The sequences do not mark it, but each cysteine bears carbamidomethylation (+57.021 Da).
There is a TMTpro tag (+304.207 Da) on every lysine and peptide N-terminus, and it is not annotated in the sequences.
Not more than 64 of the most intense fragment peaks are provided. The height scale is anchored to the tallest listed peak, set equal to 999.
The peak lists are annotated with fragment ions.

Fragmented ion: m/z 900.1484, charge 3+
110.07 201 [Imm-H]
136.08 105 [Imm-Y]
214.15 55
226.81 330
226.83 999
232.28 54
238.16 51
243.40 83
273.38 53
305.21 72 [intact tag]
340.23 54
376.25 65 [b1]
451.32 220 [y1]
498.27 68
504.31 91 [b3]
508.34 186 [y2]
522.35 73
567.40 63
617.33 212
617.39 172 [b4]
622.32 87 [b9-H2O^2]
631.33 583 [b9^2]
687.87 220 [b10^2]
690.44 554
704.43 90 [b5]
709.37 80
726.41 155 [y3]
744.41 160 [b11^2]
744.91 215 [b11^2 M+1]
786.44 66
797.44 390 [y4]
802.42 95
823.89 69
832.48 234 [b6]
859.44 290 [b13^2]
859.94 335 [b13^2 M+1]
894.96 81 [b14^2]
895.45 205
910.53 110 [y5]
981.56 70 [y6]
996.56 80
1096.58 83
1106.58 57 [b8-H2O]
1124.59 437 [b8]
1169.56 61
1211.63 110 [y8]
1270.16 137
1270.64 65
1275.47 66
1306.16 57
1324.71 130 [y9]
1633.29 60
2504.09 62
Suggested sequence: AAGLSQYEHLIDDAIAW(diox)GK 0.90
Chemical formula: C109[13C]14H190N26[15N]4O37
Mass error: -0.9 ppm
Backbone bonds with an ion: 15 of 18
Neutral mass: 2697.423 Da
Order not shown by the fragments: A2-G3, Y7-E8

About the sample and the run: Proteolysis was carried out with trypsin. Measurements were performed with Orbitrap Fusion Lumos as the instrument.